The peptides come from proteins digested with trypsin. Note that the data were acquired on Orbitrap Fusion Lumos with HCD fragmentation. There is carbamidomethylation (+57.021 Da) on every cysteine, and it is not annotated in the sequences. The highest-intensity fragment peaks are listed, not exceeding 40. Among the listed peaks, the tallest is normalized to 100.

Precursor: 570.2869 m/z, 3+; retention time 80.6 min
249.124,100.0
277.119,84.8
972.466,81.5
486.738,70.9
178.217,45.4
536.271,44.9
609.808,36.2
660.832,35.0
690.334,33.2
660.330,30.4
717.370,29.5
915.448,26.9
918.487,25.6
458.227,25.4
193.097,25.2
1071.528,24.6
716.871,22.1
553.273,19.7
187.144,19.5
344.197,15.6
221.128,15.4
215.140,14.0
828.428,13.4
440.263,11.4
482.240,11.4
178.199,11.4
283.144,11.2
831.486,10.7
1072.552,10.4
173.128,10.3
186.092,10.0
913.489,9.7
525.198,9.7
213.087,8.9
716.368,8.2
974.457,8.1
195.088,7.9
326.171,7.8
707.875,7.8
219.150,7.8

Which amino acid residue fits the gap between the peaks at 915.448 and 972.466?
The step is 57.018; glycine (G) has residue mass 57.021 and matches it.

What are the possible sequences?
FELTFVGPQHAGSYR - 99%

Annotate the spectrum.
a2 at 249.124; b2 at 277.119; y9 at 972.466; y9^2 at 486.738; y10^2 at 536.271; y11^2 at 609.808; y12^2 M+1 at 660.832; y6 at 690.334; y12^2 at 660.330; y13^2 M+1 at 717.370; y8 at 915.448; y8^2 at 458.227; y10 at 1071.528; y13^2 at 716.871; y5 at 553.273; int LT-CO at 187.144; int LT at 215.140; y4 at 482.240; y13-H2O^2 at 707.875

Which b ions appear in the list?
b2.

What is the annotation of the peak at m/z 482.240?
For m/z 482.240, the assignment is y4: the last 4 residues (GSYR), charge 1+.

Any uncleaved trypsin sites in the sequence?
No site was missed.